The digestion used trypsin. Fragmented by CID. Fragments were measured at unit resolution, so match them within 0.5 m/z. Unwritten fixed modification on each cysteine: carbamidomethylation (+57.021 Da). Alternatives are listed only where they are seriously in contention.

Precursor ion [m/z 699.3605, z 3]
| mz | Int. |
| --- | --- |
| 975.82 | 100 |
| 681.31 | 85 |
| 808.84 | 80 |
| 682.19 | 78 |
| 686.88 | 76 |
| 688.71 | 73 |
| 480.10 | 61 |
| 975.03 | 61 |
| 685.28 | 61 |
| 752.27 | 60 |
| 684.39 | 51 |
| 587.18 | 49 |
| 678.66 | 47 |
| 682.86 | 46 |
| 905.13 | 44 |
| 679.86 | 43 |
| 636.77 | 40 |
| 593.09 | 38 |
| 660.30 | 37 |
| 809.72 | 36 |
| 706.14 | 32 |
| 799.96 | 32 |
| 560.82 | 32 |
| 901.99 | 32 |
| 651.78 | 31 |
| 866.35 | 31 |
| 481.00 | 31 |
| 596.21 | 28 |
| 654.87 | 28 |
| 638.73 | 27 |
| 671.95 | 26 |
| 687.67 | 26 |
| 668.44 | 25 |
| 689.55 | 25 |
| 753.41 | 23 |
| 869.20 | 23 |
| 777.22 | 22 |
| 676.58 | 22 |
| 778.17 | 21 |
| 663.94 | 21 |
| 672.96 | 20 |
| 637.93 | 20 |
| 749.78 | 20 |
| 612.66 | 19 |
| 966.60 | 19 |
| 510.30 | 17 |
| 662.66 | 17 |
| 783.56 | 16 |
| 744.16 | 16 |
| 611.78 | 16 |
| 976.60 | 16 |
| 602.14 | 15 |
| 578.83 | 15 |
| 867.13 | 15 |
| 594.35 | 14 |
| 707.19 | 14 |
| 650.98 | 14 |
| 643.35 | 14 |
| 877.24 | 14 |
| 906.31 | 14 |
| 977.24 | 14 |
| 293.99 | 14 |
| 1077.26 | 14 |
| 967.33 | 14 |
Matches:
  DEHPLAN[+0.9840]VAATAQALLDAFK (90%)
Modified residues: deamidation on N7 | Formula: C93H146N24O31 | Calculated mass: 2095.0586 Da | Intensity explained: 33% | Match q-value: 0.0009 | Neutral mass: 2095.060 Da | Stretches of unproven order: D1-V8
Matched peaks: {"y2": 293.99, "y4": 480.10, "b10^2+": 510.30, "b11^2+": 560.82, "y5": 593.09, "b12^2+": 596.21, "b13^2+ or y13^2+": 660.30, "y6": 706.14, "y6 isotope": 707.19, "b15^2+": 752.27, "y7": 777.22, "b16^2+": 808.84, "b17^2+": 866.35, "b8": 877.24, "b18^2+": 901.99, "y8": 905.13, "y8 isotope": 906.31, "b19^2+": 975.82, "y10": 1077.26}